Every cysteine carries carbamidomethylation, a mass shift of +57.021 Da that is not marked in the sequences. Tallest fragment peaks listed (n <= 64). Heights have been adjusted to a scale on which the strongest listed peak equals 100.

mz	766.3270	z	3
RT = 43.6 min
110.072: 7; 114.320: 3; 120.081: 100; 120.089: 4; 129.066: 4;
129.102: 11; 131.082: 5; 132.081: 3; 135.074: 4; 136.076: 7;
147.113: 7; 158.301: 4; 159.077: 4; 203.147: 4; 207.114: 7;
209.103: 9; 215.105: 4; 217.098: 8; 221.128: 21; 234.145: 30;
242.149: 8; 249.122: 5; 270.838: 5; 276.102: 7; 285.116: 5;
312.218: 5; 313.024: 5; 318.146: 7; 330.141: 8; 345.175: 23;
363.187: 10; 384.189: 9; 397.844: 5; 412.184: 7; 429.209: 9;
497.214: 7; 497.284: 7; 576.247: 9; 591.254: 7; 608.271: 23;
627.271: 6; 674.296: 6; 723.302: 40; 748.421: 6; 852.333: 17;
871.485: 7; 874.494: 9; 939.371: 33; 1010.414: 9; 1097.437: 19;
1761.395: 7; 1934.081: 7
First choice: AGSNVM(ox)QTFTFSASEDNMESK
ID confidence: 99%
PTMs: oxidation on M6
Chemical formula: C94H145N25O38S2
Precursor error: -1.4 ppm
Share of listed intensity explained: 69%
Bonds covered: 13 of 20
Measured neutral mass: 2295.959 Da
Order not fixed by the main ion series: A1-G2, S3-N4, Q7-F11, N17-M18
Interpreted peaks: 147.113 = y1 +K, 234.145 = y2 +S, 363.187 = y3 +E, 608.271 = y5 +NM, 723.302 = y6 +D, 852.333 = y7 +E, 939.371 = y8 +S, 1010.414 = y9 +A, 1097.437 = y10 +S, 129.066 = b2 +AG, 330.141 = b4 +SN, 429.209 = b5 +V, 576.247 = b6 +M(ox), 129.102 = y1-H2O, 345.175 = y3-H2O, 412.184 = b5-NH3, 131.082 = int. SA-CO, 159.077 = int. SA, 221.128 = int. TF-CO, 249.122 = int. TF, 276.102 = int. M(ox)Q, 120.081 = immonium F

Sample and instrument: The analysed material came from Homo sapiens. Digestion was done with trypsin. Fragmentation was carried out by HCD.